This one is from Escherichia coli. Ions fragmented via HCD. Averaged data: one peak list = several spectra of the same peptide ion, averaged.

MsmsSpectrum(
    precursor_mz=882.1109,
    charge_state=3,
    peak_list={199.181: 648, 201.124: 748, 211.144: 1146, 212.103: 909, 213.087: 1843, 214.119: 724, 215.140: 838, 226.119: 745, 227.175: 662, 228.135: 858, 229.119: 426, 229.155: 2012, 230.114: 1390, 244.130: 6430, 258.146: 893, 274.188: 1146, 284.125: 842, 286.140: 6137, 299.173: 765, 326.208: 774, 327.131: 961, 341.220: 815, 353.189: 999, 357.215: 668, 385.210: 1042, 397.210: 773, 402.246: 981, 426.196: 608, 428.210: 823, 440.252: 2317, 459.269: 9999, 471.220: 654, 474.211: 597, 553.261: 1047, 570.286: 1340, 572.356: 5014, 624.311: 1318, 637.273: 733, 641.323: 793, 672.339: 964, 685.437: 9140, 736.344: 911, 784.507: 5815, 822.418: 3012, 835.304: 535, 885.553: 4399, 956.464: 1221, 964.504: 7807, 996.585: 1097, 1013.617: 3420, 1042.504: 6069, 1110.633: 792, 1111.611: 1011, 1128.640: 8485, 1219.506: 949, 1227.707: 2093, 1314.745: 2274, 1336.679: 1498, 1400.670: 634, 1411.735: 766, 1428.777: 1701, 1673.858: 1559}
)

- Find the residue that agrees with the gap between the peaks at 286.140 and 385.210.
  A difference of 99.070 is observed; it matches valine (V), residue mass 99.068.

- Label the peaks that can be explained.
  internal-LL-CO	199.181
internal-TV	201.124
internal-QT-H2O	212.103
internal-VN	214.119
internal-LL	227.175
internal-QV	228.135
internal-EV	229.119
internal-QT	230.114
a3+	258.146
y2+	274.188
b3+	286.140
internal-LGQ	299.173
a4+	357.215
b4+	385.210
y3+	402.246
y4+	459.269
b6-NH3+	553.261
b6+	570.286
y5+	572.356
b7+	641.323
y6+	685.437
y7+	784.507
y8+	885.553
y9-NH3+	996.585
y9+	1013.617
y10-H2O+	1110.633
y10-NH3+	1111.611
y10+	1128.640
y11+	1227.707
y12+	1314.745
y13+	1428.777
y15+	1673.858

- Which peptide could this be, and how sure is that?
  GEVVNAAC(cam)AVNMNSVDQTVLLGQVR (prob. 99%)

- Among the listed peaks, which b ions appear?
  b3, b4, b6 and b7.

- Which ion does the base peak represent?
  The peak at m/z 459.269 is y4+: the last 4 residues (GQVR), charge 1+.